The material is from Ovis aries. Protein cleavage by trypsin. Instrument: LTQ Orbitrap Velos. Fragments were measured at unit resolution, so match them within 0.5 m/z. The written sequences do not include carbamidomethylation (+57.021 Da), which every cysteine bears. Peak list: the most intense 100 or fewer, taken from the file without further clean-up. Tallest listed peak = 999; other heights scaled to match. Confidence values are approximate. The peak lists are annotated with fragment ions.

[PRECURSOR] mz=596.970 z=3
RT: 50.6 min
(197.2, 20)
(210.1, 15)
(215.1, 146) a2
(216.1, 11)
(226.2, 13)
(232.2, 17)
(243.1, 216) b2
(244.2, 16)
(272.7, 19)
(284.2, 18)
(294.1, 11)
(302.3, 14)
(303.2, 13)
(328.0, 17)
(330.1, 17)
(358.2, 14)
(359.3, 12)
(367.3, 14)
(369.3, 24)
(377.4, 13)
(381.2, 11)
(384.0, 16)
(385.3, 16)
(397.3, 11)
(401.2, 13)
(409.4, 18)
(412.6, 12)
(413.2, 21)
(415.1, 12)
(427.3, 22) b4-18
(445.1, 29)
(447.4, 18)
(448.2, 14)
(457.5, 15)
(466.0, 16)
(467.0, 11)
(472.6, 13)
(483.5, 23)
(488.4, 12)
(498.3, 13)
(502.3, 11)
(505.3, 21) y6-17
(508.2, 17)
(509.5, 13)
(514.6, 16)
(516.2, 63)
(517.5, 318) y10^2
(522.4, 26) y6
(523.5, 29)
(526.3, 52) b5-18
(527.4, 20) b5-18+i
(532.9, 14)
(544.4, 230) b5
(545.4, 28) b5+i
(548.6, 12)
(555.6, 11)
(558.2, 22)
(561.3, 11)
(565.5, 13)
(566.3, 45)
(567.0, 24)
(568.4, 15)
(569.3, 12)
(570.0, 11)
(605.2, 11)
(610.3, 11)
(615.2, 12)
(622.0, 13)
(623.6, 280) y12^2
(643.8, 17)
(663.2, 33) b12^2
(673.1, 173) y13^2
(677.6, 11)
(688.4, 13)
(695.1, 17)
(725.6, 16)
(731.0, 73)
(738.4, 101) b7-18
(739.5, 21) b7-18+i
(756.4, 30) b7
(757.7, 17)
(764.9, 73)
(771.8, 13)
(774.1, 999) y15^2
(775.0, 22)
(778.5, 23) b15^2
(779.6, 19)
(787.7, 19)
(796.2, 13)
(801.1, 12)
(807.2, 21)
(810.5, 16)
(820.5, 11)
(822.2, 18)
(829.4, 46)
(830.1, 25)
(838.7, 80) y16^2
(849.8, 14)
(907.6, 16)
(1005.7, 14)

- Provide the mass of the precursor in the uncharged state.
  1787.888 Da = 3 × (m/z − 1.00728).

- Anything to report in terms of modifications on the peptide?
  No reportable modification.

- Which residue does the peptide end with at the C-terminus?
  Lysine [K].

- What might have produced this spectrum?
  LESDVPDLREIGSSGSK (confidence 99%)